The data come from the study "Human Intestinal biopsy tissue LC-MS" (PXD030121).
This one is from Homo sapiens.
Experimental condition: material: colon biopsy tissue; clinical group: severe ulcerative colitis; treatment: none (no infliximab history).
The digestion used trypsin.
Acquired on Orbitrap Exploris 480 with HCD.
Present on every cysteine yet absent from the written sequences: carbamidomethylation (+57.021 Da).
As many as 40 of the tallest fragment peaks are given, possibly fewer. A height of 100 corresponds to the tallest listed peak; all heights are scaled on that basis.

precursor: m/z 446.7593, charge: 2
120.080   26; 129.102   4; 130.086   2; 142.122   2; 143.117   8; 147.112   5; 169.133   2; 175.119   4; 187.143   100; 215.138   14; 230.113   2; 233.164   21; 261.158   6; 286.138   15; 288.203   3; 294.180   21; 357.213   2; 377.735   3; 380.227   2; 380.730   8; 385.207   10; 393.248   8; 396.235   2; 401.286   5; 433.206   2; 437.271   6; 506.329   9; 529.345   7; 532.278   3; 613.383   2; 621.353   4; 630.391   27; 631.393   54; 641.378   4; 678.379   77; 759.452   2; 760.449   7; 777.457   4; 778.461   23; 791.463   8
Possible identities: {"TLGDIVFK": "99%"}
Modifications: none | Formula: C42H69N9O12 | Calculated monoisotopic mass: 891.5066 Da | Precursor error: -2.8 ppm | Explained intensity: 59% | Bonds covered: 7 of 7 | Neutral mass: 891.504 Da | Order not fixed by the main ion series: none
Labelled peaks: imm. F (120.080) | y(1)-H2O+ (129.102) | y(1)-NH3+ (130.086) | y(1)+ (147.112) | a(2)+ (187.143) | b(2)+ (215.138) | int. LGD (286.138) | y(2)+ (294.180) | int. GDIV (385.207) | y(3)+ (393.248) | y(7)++ (396.235) | y(4)+ (506.329) | y(5)+ (621.353) | y(6)+ (678.379) | y(7)+ (791.463)